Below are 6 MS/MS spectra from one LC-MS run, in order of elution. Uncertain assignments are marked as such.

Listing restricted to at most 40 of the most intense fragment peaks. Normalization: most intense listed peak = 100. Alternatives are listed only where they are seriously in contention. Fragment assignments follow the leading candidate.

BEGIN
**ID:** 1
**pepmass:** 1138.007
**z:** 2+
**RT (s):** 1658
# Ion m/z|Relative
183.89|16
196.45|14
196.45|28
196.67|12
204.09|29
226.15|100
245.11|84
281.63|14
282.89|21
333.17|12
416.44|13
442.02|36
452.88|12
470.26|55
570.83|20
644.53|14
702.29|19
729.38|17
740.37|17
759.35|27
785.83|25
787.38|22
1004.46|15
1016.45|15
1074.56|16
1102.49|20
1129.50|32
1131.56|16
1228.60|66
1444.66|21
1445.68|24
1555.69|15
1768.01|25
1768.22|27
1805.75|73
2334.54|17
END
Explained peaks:
- 245.11: y2
- 470.26: y4
- 787.38: y7
- 1131.56: y10
- 1228.60: y11
- 1444.66: y13
- 1102.49: y20++
- 702.29: b7
- 1805.75: b17
- 1555.69: y14-H2O
- 1129.50: p-NH3++
- 226.15: internal PK
Peptide call: AGIESDEESEPKSETSEPKPE
Posterior probability: 90%
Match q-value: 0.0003; Protein's organism: Sparus aurata; Precursor neutral mass: 2273.999 Da

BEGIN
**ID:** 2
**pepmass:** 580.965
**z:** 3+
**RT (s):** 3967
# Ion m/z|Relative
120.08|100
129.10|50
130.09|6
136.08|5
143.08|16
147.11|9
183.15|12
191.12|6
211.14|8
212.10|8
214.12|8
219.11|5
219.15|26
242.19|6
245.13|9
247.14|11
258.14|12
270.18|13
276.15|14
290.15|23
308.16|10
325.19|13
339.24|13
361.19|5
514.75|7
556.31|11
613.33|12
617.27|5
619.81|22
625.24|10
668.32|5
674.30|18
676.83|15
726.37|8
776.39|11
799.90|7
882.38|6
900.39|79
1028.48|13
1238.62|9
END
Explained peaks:
- 147.11: y1
- 276.15: y2
- 617.27: y5
- 674.30: y6
- 900.39: y8
- 1028.48: y9
- 514.75: y9++
- 1238.62: y11
- 619.81: y11++
- 676.83: y12++
- 726.37: y13++
- 799.90: y14++
- 143.08: b2
- 290.15: b3
- 129.10: y1-H2O
- 130.09: y1-NH3
- 258.14: y2-H2O
- 882.38: y8-H2O
- 668.32: y12-NH3++
- 183.15: internal PL-CO
- 191.12: internal AF-CO
- 211.14: internal PL
- 212.10: internal NP
- 214.12: internal VN
- 219.11: internal AF
- 219.15: internal FV-CO
- 242.19: internal LK
- 247.14: internal FV
- 325.19: internal NPL
- 339.24: internal PLK
- 361.19: internal FVN
- 625.24: internal PEGPED
- 120.08: imm F
Peptide call: AAFVNPLKPEGPEDEK
Posterior probability: 99%
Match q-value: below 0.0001; Protein's organism: Sparus aurata; Precursor neutral mass: 1739.873 Da

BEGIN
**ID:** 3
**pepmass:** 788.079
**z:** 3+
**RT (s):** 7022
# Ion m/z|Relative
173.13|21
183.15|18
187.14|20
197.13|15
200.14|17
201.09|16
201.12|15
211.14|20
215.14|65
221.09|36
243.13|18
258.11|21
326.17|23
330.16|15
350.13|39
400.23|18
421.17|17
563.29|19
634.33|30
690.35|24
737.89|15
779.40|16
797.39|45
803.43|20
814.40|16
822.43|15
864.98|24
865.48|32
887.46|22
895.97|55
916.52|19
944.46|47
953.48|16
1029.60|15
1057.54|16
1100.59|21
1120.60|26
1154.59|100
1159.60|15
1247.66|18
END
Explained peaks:
- 690.35: y6
- 803.43: y7
- 916.52: y8
- 1029.60: y9
- 895.97: y16++
- 953.48: y17++
- 243.13: b2
- 400.23: y3-NH3
- 887.46: y16-NH3++
- 326.17: b3-H2O
- 215.14: a2
- 330.16: internal TLD
Peptide call: EITLDPNTANTYLLLSEGNRK
Posterior probability: 90%
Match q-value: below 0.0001; Precursor neutral mass: 2361.215 Da
Further peaks fit a co-eluting peptide: YGEAPLFYAYAPGR [z=2] - b2 221.09, b3 350.13, b4 421.17, y5 563.29, y6 634.33, y7 797.39, y8 944.46, y9 1057.54, y10 1154.59

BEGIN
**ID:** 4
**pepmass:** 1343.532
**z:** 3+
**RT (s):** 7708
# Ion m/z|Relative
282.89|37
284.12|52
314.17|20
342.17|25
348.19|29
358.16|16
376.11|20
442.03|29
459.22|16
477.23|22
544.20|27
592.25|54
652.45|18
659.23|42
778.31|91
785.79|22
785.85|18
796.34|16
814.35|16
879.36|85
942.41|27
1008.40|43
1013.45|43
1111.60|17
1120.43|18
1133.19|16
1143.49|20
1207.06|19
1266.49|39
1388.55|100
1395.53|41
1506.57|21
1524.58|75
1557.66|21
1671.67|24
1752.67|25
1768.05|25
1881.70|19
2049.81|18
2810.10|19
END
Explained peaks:
- 348.19: y3
- 477.23: y4
- 592.25: y5
- 778.31: y7
- 879.36: y8
- 1008.40: y9
- 1266.49: y11
- 1395.53: y12
- 1752.67: y15
- 459.22: y4-H2O
- 1120.43: y10-NH3
- 284.12: internal DPA
- 358.16: internal VEE
- 376.11: internal EMD
- 544.20: internal PADME
- 659.23: internal PADMED
Peptide call: (+42.01)-MADIDNKDQAEMDPADMEDVEEVEEEETGEDENSK
Posterior probability: 55%
Alternative assignments: MADIDNK(+42.01)DQAEMDPADMEDVEEVEEEETGEDENSK - 35%
Protein's organism: Sparus aurata; Precursor neutral mass: 4027.574 Da

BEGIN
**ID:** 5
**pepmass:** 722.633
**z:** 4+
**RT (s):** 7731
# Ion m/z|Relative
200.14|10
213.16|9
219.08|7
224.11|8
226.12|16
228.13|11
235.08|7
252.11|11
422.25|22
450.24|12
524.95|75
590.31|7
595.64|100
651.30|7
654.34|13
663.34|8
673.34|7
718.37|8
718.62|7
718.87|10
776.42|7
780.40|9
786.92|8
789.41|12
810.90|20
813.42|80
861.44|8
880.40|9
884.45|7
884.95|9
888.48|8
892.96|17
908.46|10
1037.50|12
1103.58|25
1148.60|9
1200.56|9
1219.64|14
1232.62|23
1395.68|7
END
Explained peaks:
- 786.92: y12++
- 524.95: y12+++
- 892.96: y14++
- 595.64: y14+++
- 1219.64: y20++
- 813.42: y20+++
- 450.24: b4
- 1103.58: b10
- 884.45: y14-NH3++
- 422.25: a4
- 718.37: p-NH3++++
- 224.11: internal NH-CO
- 252.11: internal NH
- 654.34: internal PSLIQD
- 718.62: p-NH3++++ M+1
- 718.87: p-NH3++++ M+2
- 884.95: y14-NH3++ M+1
Peptide call: VVNHPSLIQDPDVREFLEREELPR
Posterior probability: 60%
Precursor neutral mass: 2886.503 Da

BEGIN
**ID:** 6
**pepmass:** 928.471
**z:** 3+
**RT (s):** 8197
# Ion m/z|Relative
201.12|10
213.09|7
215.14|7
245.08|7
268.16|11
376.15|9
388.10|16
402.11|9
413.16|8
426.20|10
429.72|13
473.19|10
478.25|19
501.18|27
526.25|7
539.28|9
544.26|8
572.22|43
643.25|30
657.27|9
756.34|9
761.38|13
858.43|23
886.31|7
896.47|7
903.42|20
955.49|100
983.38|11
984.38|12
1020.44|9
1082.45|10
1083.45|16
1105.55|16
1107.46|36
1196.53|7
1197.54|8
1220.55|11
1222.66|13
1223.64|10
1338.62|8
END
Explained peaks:
- 761.38: y7
- 858.43: y8
- 429.72: y8++
- 955.49: y9
- 478.25: y9++
- 544.26: b5
- 213.09: b2-H2O
- 413.16: b4-H2O
- 526.25: b5-H2O
- 268.16: internal PAV
Peptide call: ETEALLQSMGITSEAPAVPPPMSPTTK
Posterior probability: 60%
Precursor neutral mass: 2782.391 Da

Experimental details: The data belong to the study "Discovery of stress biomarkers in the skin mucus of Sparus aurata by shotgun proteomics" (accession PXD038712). The sample is from Sparus aurata. Conditions of this sample: material: skin mucus; treatment: hypoxia. For digestion, trypsin was used. Tandem mass spectra were obtained on Q Exactive.